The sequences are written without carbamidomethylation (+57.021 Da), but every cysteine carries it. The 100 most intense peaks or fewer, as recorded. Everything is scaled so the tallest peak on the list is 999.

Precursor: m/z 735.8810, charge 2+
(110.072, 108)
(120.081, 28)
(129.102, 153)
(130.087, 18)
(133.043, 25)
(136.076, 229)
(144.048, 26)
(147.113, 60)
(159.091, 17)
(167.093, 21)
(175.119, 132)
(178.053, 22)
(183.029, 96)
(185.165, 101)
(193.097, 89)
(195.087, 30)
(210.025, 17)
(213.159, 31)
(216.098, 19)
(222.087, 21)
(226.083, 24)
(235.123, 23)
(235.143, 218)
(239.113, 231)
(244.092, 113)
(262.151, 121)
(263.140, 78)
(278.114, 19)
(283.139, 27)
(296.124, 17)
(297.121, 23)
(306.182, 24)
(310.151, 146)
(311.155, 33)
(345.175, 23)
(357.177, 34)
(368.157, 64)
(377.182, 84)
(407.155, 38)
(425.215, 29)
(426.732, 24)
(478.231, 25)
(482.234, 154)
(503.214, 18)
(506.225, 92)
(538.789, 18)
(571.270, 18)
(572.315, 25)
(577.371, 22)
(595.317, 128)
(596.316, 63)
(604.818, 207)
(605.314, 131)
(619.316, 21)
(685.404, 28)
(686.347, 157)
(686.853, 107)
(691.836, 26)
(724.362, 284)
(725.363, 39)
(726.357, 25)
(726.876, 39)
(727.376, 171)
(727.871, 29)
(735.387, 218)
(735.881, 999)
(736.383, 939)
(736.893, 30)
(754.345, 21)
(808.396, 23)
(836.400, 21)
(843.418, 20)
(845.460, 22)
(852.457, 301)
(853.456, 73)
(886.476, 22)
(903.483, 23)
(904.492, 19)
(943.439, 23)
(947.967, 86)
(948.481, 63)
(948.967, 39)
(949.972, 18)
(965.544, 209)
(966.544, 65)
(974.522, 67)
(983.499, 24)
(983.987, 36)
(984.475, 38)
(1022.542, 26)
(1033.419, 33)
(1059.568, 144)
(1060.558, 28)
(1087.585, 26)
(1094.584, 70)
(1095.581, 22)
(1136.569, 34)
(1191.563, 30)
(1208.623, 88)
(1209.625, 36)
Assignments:
175.119,y1
262.151,y2
425.215,y3
482.234,y4
595.317,y5
724.362,y6
852.457,y7
426.732,y7 2+
965.544,y8
1094.584,y9
1208.623,y10
604.818,y10 2+
686.347,y11 2+
263.140,b2
377.182,b3
506.225,b4
619.316,b5
538.789,y9-H2O 2+
235.143,a2
478.231,a4
726.876,prec-H2O 2+
727.376,prec-NH3 2+
735.881,prec 2+
216.098,int NE-CO
226.083,int NE-H2O
244.092,int NE
278.114,int YN
357.177,int NEL
407.155,int YNE
136.076,Y immonium
596.316,y5 M+1
686.853,y11 2+ M+1
725.363,y6 M+1
736.383,prec 2+ M+1
853.456,y7 M+1
966.544,y8 M+1
1095.581,y9 M+1
1209.625,y10 M+1
Leading candidate: VYNELKELGYSR (99%)
Modifications: none
Molecular formula: C66H103N17O21
Precursor mass error: -2.7 ppm
Matched intensity: 65%
Bond coverage: 11 of 11
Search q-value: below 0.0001
Protein match: phosphoethanolamine N-methyltransferase (NEMVEDRAFT_v1g245654, A7SJF3)
Protein's organism: Nematostella vectensis
Neutral mass: 1469.747 Da

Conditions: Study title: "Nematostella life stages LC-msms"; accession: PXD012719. Sample organism: Nematostella vectensis. The digest was prepared with trypsin. Fragmentation was carried out by HCD, with Q Exactive as the instrument.